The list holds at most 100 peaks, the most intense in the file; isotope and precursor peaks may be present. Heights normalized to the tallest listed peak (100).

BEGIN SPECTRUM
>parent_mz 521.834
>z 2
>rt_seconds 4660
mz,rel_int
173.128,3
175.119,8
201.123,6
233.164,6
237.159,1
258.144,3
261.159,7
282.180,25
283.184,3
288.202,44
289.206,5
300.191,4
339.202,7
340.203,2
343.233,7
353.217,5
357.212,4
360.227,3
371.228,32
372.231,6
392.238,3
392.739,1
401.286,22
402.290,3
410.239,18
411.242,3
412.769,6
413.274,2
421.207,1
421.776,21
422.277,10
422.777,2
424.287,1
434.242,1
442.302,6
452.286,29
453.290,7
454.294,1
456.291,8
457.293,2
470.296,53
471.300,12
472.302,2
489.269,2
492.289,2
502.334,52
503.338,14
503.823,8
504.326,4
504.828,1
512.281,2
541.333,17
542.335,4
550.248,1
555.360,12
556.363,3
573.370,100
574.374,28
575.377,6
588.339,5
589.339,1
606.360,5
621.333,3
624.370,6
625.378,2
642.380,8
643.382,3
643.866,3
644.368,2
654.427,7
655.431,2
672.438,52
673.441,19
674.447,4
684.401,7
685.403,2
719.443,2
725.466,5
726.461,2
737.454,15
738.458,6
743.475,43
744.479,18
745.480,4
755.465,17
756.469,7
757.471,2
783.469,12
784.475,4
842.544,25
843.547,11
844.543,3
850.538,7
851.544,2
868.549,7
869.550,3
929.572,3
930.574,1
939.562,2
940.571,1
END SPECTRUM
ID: LSVAVATLLR (confidence 0.99)
PTMs: none | Formula: C47H87N13O13 | Calculated monoisotopic mass: 1041.6546 Da | Matched intensity: 87% | Backbone bonds with an ion: 9 of 9 | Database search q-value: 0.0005 | Residues whose order the peaks leave open: none
Fragment matches: 175.119 is y1; 288.202 is y2; 401.286 is y3; 502.334 is y4; 573.370 is y5; 672.438 is y6; 743.475 is y7; 842.544 is y8; 421.776 is y8++; 929.572 is y9; 201.123 is b2; 300.191 is b3; 371.228 is b4; 470.296 is b5; 541.333 is b6; 642.380 is b7; 755.465 is b8; 868.549 is b9; 555.360 is y5-H2O; 654.427 is y6-H2O; 725.466 is y7-H2O; 412.769 is y8-H2O++; 456.291 is y9-H2O++; 282.180 is b3-H2O; 353.217 is b4-H2O; 452.286 is b5-H2O; 624.370 is b7-H2O; 737.454 is b8-H2O; 850.538 is b9-H2O; 173.128 is a2; 343.233 is a4; 442.302 is a5; 258.144 is internal SVA; 357.212 is internal SVAV; 283.184 is b3-H2O 13C; 289.206 is y2 13C; 372.231 is b4 13C; 402.290 is y3 13C; 413.274 is y8-H2O++ 13C; 422.277 is y8++ 13C; 422.777 is y8++ 13C2; 453.290 is b5-H2O 13C; 454.294 is b5-H2O 13C2; 471.300 is b5 13C; 472.302 is b5 13C2; 503.338 is y4 13C; 542.335 is b6 13C; 556.363 is y5-H2O 13C; 574.374 is y5 13C; 575.377 is y5 13C2; 625.378 is b7-H2O 13C; 643.382 is b7 13C; 655.431 is y6-H2O 13C; 673.441 is y6 13C; 674.447 is y6 13C2; 738.458 is b8-H2O 13C; 744.479 is y7 13C; 745.480 is y7 13C2; 756.469 is b8 13C; 757.471 is b8 13C2; 843.547 is y8 13C; 844.543 is y8 13C2; 851.544 is b9-H2O 13C; 869.550 is b9 13C; 930.574 is y9 13C

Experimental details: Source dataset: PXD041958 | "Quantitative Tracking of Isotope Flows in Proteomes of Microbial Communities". The study develops a proteomic stable isotope probing method that identifies and quantifies 15N incorporation into thousands of proteins from microbial community samples. It was validated with acid mine drainage biofilm standards of known 15N enrichment and then used to follow 15N flow from established into regrowing biofilms over time. These runs are repeat injections of one dynamic SIP sample at the first time point. Conditions of this sample: organism: acid mine drainage microbial community; material: biofilm; time: time point 0; setting: laboratory bioreactor, 40 °C, aerobic. The protease here was trypsin. Spectra were recorded on LTQ Orbitrap Velos using CID fragmentation.